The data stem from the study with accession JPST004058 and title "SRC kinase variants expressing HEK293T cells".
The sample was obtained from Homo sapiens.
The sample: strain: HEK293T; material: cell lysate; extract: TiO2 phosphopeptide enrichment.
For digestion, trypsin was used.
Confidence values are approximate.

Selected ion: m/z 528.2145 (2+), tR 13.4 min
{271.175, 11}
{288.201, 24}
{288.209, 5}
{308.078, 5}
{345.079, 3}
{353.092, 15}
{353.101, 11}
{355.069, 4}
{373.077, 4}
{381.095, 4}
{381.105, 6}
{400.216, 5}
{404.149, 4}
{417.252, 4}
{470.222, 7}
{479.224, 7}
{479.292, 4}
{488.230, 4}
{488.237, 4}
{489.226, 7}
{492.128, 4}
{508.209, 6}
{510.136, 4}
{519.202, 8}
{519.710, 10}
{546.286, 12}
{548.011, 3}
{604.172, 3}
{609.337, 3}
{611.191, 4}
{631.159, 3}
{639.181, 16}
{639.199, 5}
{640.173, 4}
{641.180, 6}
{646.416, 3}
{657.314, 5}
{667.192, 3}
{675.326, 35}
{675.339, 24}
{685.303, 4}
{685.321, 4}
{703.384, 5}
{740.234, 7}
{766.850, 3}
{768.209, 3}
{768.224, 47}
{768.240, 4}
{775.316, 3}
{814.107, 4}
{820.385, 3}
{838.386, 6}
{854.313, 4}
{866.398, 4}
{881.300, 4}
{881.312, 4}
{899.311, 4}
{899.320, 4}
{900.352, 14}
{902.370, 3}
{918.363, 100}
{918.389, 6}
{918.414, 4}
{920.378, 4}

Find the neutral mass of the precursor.
First m/z − 1.00728, then × 2: 1054.414 Da.

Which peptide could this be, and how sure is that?
HY(ph)EEELR, 99%

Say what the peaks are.
918.36 → y(6)
768.22 → b(5)
675.33 → y(5)
288.20 → y(2)
639.18 → b(4)
900.35 → y(6)-H2O
546.29 → y(4)
353.10 → a(2)
271.18 → y(2)-NH3
519.71 → prec-NH3^2
519.20 → prec-H2O^2
479.22 → prec-H3PO4^2
657.31 → y(5)-H2O
400.22 → y(3)-NH3
381.10 → b(2)
492.13 → b(3)-H2O
417.25 → y(3)
510.14 → b(3)
373.08 → internal-Y(ph)E
355.07 → internal-Y(ph)E-H2O
881.31 → b(6)

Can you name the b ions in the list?
b2, b3, b4, b5 and b6.

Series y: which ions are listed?
y2, y3, y4, y5 and y6.

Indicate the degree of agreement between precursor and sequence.
That is an error of +2.2 ppm, since the calculated m/z is 528.2133.

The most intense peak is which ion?
m/z 918.363 is y(6): the last 6 residues (YEEELR), charge 1+.